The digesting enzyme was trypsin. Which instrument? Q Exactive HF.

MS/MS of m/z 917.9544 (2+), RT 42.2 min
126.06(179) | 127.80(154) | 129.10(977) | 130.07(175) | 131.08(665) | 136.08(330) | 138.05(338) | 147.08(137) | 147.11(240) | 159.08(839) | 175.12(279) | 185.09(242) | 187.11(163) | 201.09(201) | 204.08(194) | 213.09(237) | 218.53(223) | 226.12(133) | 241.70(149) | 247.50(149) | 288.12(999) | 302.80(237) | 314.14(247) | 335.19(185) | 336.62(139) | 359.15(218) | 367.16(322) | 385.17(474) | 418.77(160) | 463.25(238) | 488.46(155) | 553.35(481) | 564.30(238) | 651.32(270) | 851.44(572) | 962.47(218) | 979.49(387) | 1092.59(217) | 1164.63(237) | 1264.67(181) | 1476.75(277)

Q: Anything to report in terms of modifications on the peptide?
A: No, there is none to report.

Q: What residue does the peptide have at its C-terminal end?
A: K, lysine.

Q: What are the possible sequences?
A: SAEAPDTAIQSLSTQSTK (99%)

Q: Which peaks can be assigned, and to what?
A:
129.10: y1-H2O
131.08: a2
147.11: y1
159.08: b2
185.09: int(PD-CO)
201.09: int(AE)
213.09: int(PD)
288.12: b3
314.14: int(PDT)
335.19: y3
359.15: b4
385.17: int(APDT)
463.25: y4
564.30: y5
651.32: y6
851.44: y8
962.47: y9-NH3
979.49: y9
1092.59: y10
1264.67: y12
1476.75: y14

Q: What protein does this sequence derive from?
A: Uncharacterized protein (AFUA_1G07500, Q4WJ24, Aspergillus fumigatus), residues 56 to 73.

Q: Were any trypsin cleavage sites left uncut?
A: There are none.